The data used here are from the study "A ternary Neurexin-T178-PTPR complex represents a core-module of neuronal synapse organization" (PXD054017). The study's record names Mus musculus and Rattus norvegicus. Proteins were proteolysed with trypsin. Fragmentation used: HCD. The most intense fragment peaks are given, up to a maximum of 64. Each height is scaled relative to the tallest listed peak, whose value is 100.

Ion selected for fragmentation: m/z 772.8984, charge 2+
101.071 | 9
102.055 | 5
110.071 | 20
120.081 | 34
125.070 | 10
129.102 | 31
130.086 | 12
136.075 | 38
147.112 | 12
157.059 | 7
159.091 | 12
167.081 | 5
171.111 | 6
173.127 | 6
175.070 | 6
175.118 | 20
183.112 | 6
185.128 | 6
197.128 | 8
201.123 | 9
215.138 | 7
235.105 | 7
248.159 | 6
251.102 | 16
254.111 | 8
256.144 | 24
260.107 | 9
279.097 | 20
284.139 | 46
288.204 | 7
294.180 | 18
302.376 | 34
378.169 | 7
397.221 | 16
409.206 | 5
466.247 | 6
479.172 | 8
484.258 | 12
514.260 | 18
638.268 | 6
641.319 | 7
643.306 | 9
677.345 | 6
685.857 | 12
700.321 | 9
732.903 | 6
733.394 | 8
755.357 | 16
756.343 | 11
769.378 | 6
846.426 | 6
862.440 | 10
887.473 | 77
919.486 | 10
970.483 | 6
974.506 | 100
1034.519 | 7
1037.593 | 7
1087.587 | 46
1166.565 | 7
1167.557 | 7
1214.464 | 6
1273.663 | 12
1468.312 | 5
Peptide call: SSPWLSPLASMVGGR
Reliability: confident, 99%
Monoisotopic mass: 1543.7817 Da
Mass error: +0.4 ppm
Share of listed intensity explained: 35%
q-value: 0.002
Measured neutral mass: 1543.782 Da
Residues the ladder does not order: P7-G14
Identified fragments:
* 974.51 = y10
* 887.47 = y9
* 1087.59 = y11
* 175.12 = y1
* 397.22 = internal PWL
* 159.09 = immonium W
* 1273.66 = y12
* 484.26 = internal SPWL
* 685.86 = y13^2+
* 254.11 = b3-18
* 157.06 = b2-18
* 175.07 = b2